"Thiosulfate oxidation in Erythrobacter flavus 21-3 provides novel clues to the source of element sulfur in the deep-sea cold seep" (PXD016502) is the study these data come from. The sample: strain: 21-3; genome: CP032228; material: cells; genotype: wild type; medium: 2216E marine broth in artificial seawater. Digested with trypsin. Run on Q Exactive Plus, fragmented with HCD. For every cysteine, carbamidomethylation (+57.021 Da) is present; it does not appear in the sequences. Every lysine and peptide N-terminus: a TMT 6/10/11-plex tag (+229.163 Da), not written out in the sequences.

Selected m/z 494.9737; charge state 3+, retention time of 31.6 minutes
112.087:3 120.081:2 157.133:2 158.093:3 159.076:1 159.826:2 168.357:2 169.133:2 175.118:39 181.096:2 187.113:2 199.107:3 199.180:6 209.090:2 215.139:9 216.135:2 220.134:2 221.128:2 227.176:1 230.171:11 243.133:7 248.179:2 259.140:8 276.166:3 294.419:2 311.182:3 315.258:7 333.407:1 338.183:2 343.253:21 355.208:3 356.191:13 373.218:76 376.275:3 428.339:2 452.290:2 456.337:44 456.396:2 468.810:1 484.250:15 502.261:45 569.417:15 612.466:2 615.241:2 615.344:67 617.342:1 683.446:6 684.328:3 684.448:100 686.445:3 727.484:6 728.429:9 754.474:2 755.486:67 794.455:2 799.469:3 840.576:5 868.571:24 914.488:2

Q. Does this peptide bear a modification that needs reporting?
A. No, none to report.

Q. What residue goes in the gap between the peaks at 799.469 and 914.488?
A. Spacing 115.019 -> aspartate (D), residue mass 115.027.

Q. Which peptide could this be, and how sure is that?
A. LLIDALIEPTR
Reliability: confident

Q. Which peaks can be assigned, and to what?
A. immonium R-NH3 at 112.087, y1-NH3 at 158.093, y1 at 175.118, internal PT-H2O at 181.096, y3++ at 187.113, internal PT at 199.107, internal LI-CO at 199.180, internal IE-CO at 215.139, internal LI at 227.176, intact tag at 230.171, internal IE at 243.133, y2-NH3 at 259.140, y2 at 276.166, a1 at 315.258, b1 at 343.253, y3-H2O at 355.208, y3-NH3 at 356.191, y3 at 373.218, a2 at 428.339, b2 at 456.337, y4-H2O at 484.250, y4 at 502.261, b3 at 569.417, y5 at 615.344, b4 at 684.448, y6 at 728.429, b5 at 755.486, y7 at 799.469, a6 at 840.576, b6 at 868.571, y8 at 914.488

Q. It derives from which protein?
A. Phosphoribosylformylglycinamidine cyclo-ligase (purM, A0A3T1CKH6), residues 225 to 235.

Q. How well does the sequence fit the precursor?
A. From the calculated m/z, 494.9746, an error of -1.9 ppm follows.

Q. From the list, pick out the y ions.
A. y1, y2, y3, y4, y5, y6, y7 and y8.

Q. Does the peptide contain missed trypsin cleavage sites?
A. Missed cleavages: none.